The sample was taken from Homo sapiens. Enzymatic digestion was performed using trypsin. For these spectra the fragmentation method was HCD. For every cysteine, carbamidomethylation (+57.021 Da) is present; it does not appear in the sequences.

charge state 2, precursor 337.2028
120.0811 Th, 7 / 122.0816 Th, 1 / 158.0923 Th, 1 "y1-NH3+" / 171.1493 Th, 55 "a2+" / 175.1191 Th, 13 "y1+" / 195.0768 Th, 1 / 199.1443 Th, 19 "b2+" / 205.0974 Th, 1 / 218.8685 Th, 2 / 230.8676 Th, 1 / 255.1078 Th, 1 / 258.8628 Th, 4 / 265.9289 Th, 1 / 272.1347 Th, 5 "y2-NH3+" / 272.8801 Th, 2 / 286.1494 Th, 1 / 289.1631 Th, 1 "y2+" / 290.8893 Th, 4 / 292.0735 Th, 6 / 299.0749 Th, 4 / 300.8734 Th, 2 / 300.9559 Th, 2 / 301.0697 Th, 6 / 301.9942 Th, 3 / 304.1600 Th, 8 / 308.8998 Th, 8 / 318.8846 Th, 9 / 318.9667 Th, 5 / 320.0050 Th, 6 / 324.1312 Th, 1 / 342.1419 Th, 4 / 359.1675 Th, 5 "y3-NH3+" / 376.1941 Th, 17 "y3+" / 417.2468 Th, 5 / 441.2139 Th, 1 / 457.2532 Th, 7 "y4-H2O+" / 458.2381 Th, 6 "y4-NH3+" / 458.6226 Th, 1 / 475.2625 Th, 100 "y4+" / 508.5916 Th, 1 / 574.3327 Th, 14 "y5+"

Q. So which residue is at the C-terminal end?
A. Arginine (R).

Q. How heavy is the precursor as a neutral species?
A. Using (m/z − 1.00728) × 2, the mass is 672.391 Da.

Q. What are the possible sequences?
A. VVVSNR
Certainty: high, 95%

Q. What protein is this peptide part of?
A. Heat shock protein HSP 90-alpha (HSP90AA1, P07900), residues 586 to 591.

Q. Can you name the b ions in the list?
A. b2.

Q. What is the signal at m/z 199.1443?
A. m/z 199.1443 = b2+; the first 2 residues (VV), charge 1+.

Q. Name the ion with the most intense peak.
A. The signal at m/z 475.2625 corresponds to y4+, namely the last 4 residues (VSNR), charge 1+.